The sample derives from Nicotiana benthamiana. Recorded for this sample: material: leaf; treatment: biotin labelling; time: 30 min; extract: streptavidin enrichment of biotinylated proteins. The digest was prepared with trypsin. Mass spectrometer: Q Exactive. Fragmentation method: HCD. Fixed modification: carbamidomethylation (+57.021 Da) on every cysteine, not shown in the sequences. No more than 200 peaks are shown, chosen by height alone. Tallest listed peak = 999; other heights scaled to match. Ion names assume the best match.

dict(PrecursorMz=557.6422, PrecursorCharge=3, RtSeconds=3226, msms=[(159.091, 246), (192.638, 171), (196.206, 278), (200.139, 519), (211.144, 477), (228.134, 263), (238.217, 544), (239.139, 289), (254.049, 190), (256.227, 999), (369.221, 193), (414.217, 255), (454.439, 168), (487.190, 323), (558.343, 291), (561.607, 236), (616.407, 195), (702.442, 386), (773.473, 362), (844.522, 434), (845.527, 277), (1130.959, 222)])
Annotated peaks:
- y6+, 702.442
- y7+, 773.473
- y8+, 844.522
- b2+, 228.134
- b3+, 414.217
- a2+, 200.139
- Imm-W, 159.091
- y8+ 13C, 845.527
ID: NIWANDLAASLELLK (prob. 0.90)
Modifications: none | Monoisotopic mass: 1669.9039 Da | Backbone bonds with an ion: 5 of 14 | Neutral mass: 1669.905 Da